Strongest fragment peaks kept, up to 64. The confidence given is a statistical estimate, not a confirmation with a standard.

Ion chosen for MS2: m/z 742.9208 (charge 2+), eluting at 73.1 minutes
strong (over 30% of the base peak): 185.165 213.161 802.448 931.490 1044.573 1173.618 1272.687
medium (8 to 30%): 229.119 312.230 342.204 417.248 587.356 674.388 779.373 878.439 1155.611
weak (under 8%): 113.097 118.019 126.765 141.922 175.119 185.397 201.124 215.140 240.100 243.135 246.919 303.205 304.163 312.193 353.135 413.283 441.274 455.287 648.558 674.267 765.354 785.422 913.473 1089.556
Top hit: VLVELEQSGLIER 0.99
Modifications: none | Calculated mass: 1483.8246 Da | Backbone bonds with an ion: 10 of 12 | Neutral mass: 1483.827 Da | Residues the ladder does not order: V1-L2, G9-L10
Ions assigned: y1 175.119, y2 304.163, y3 417.248, y5 587.356, y6 674.388, y7 802.448, y8 931.490, y9 1044.573, y10 1173.618, y11 1272.687, b2 213.161, b3 312.230, b4 441.274, y7-NH3 785.422, y8-H2O 913.473, y10-H2O 1155.611, a2 185.165, int(VE-CO) 201.124, int(EL-CO) 215.140, int(VE) 229.119, int(EL) 243.135, int(LVE) 342.204, int(LVEL) 455.287

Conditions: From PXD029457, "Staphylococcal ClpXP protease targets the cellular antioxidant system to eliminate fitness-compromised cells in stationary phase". Species sampled: Staphylococcus aureus. Digestion was done with trypsin. The mass spectrometer was Orbitrap Fusion Lumos.